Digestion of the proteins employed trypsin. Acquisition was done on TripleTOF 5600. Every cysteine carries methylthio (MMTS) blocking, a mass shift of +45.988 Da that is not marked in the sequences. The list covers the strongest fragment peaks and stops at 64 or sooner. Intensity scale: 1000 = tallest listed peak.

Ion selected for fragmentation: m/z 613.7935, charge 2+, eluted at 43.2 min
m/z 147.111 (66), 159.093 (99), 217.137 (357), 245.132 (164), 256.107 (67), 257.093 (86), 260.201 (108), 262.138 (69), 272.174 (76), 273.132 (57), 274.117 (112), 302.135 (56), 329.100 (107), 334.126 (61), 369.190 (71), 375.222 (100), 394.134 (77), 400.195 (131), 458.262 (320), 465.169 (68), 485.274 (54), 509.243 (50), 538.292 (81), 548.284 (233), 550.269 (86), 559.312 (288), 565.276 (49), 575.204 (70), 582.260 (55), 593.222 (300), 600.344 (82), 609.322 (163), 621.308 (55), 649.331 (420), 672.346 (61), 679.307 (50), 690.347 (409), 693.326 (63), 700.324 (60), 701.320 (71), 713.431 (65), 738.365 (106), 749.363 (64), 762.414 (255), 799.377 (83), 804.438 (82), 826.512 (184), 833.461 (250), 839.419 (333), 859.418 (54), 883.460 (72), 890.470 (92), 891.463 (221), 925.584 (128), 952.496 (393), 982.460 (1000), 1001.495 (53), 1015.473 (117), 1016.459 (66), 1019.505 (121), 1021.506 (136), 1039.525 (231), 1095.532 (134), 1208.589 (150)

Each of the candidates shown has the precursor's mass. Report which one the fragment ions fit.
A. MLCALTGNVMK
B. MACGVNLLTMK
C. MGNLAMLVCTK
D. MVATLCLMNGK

Choice A (MLCALTGNVMK).

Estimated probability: 99%
Fragment annotation:
| m/z | ion |
|---|---|
| 147.111 | y1 |
| 548.284 | y5 |
| 649.331 | y6 |
| 762.414 | y7 |
| 833.461 | y8 |
| 982.460 | y9 |
| 1095.532 | y10 |
| 245.132 | b2 |
| 394.134 | b3 |
| 465.169 | b4 |
| 679.307 | b6 |
| 217.137 | a2 |
| 334.126 | int. LCA |